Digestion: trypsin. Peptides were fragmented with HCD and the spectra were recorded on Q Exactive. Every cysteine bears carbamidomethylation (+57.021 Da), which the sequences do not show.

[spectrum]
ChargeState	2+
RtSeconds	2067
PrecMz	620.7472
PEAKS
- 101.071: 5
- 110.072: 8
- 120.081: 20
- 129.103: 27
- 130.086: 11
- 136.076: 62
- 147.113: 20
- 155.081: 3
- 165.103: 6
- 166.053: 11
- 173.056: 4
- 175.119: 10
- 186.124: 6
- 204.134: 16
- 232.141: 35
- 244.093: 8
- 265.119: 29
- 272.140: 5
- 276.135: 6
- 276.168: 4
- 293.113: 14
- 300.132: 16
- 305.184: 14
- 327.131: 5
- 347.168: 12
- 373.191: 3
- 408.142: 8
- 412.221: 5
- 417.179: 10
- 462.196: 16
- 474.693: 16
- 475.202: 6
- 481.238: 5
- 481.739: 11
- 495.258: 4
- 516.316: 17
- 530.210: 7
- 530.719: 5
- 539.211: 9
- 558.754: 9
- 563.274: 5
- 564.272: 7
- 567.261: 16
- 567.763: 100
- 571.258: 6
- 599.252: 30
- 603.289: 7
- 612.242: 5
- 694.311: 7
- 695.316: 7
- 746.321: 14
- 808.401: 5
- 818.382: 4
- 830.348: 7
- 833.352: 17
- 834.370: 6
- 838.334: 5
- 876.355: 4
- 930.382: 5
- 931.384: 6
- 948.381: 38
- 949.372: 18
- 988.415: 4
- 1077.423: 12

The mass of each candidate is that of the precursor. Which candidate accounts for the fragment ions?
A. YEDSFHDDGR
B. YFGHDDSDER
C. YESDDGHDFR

The answer is A. Count of matched b and y ions: 15 for A, 3 for B and 7 for C.

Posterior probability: 0.99
Interpreted peaks: [(110.072, "imm H"), (120.081, "imm F"), (136.076, "imm Y"), (173.056, "int DG"), (175.119, "y1"), (232.141, "y2"), (265.119, "a2"), (293.113, "b2"), (300.132, "y5^2"), (347.168, "y3"), (408.142, "b3"), (417.179, "y7^2"), (462.196, "y4"), (474.693, "y8^2"), (530.210, "y9-H2O^2"), (539.211, "y9^2"), (599.252, "y5"), (746.321, "y6"), (833.352, "y7"), (948.381, "y8"), (1077.423, "y9")]